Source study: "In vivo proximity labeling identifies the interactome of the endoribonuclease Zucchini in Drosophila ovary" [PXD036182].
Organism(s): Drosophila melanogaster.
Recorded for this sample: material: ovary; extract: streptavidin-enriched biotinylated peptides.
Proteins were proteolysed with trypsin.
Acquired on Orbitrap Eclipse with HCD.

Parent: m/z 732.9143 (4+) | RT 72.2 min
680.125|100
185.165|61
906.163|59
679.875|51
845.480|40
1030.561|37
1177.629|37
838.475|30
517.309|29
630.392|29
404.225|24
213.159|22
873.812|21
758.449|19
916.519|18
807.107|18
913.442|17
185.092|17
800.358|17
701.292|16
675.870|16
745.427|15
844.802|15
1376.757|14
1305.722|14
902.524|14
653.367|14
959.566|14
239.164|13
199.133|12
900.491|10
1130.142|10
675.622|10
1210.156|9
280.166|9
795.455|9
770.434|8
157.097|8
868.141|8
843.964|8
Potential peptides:
  VLPSIC[+57.0215]NEVLKSVIAKFNASQLITQR (confidence 0.99)
Mods: carbamidomethylation on C6
Formula: C130H222N36O38S
Error: +0.5 ppm
Bonds covered: 19 of 25
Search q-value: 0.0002
Protein's organism: Drosophila melanogaster
Observed mass: 2927.628 Da
Order not shown by the fragments: V1-L2, N7-E8, V9-L10, S12-V13, T24-R26
Peak annotations: 185.165: a2, 906.163: y24(3+), 679.875: y12-H2O(2+), 845.480: y7, 1030.561: y9, 1177.629: y10, 838.475: y15(2+), 517.309: y4, 630.392: y5, 404.225: y3, 213.159: b2, 873.812: y23(3+), 758.449: y6, 916.519: y8, 807.107: y21(3+), 913.442: b8, 185.092: int PS, 701.292: int PSIC[+57.0215]NE, 745.427: y13(2+), 844.802: y22(3+), 1376.757: y12, 1305.722: y11, 902.524: y16(2+), 653.367: y11(2+), 1130.142: y20(2+), 1210.156: y21(2+), 157.097: int PS-CO